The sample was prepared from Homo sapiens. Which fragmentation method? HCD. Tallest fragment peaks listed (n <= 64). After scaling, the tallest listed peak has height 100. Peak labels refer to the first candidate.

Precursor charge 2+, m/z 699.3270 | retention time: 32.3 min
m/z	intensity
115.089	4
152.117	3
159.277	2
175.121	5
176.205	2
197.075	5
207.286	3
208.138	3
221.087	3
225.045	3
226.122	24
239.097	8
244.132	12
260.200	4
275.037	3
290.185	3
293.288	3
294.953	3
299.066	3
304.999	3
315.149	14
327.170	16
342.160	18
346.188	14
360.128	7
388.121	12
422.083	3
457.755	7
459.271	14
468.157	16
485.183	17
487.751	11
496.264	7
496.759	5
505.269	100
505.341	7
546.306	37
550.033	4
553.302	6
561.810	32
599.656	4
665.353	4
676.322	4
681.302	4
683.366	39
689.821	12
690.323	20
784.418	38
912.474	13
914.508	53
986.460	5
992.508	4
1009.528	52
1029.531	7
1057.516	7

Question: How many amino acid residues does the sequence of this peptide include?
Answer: It has 12 residues.

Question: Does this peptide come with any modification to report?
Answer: Yes, namely carbamidomethylation on C1.

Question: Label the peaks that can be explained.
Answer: 175.121 y1 +R; 346.188 y3 +GN; 459.271 y4 +L; 546.306 y5 +S; 683.366 y6 +H; 784.418 y7 +T; 912.474 y8 +Q; 1009.528 y9 +P; 505.269 y9 2+; 561.810 y10 2+ +L; 665.353 y6-H2O; 992.508 y9-NH3; 496.264 y9-H2O 2+; 496.759 y9-NH3 2+; 553.302 y10-NH3 2+; 226.122 int. PQ; 327.170 int. PQT

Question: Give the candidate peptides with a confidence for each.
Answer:
1) C(cam)DLPQTHSLGNR (prob. 99%)

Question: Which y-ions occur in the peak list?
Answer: y1, y3, y4, y5, y6, y7, y8, y9 and y10.